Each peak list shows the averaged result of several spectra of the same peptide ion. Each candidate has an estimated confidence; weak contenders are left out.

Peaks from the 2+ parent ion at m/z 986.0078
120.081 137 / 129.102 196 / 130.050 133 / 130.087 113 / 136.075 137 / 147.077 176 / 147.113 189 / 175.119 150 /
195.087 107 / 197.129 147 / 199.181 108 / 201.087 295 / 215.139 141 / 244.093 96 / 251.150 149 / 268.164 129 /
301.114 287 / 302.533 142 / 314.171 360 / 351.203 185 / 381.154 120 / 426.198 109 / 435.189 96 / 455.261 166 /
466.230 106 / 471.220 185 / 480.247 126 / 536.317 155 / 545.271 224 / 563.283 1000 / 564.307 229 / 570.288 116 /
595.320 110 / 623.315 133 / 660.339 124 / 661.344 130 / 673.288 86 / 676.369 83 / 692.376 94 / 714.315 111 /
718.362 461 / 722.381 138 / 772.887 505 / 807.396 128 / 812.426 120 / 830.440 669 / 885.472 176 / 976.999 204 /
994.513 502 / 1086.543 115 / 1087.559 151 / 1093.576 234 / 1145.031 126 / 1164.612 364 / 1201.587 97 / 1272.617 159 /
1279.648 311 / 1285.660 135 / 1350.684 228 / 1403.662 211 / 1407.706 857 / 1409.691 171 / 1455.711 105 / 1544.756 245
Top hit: EAILHGADAVYIGGPGFGAR
Certainty: 99%
Mods: none | Calculated mass: 1970.0010 Da | Backbone bonds with an ion: 12 of 19 | Protein: 23S rRNA 5-hydroxycytidine C2501 synthase (rlhA, P76104) | Location: 22-41 | Protein's organism: Escherichia coli | Order not shown by the fragments: E1-A2, Y11-I12, G14-A19
Ion assignments:
120.081  immonium F
136.075  immonium Y
175.119  y1
195.087  internal HG
201.087  b2
244.093  internal GAD
251.150  internal LH
314.171  b3
381.154  internal HGAD
480.247  b10-H2O^2+
536.317  a5
564.307  b5
661.344  y7
692.376  b7
718.362  y8
772.887  y16^2+
807.396  b8
976.999  precursor-H2O^2+
994.513  y10
1093.576  y11
1164.612  y12
1279.648  y13
1350.684  y14
1407.706  y15
1544.756  y16

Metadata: The sample was taken from Escherichia coli. Precursor fragmentation: HCD.